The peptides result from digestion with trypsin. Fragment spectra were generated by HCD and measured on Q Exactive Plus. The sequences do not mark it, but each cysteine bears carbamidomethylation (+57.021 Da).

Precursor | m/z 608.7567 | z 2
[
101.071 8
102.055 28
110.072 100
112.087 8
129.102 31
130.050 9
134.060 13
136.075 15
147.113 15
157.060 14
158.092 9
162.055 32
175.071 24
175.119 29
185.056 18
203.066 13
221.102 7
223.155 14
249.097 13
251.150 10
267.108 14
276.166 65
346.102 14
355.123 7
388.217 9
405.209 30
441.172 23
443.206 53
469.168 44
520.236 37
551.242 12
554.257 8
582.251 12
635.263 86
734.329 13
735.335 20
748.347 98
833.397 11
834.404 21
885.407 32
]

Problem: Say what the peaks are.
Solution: 110.072 is imm(H) | 748.347 is y6 | 635.263 is y5 | 276.166 is y2 | 443.206 is y7^2 | 469.168 is b4 | 520.236 is y4 | 885.407 is y7 | 405.209 is y3 | 175.119 is y1 | 102.055 is imm(E) | 175.071 is a2 | 441.172 is a4 | 185.056 is b2-H2O | 267.108 is int. EH | 223.155 is int. HI-CO | 249.097 is int. EH-H2O | 203.066 is b2 | 582.251 is b5 | 551.242 is y9^2 | 251.150 is int. HI | 158.092 is y1-NH3 | 112.087 is imm(R-NH3) | 554.257 is a5

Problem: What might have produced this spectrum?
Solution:
1. DSEHIDDETR | very high

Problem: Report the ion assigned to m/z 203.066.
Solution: Peak at m/z 203.066, assigned b2: the first 2 residues (DS), charge 1+.

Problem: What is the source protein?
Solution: Epiplakin (EPPK1, P58107), residues 2091 to 2100.

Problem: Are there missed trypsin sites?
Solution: Zero missed sites.

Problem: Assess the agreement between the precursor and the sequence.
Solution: theoretical_mz=608.7575; error=-1.3 ppm.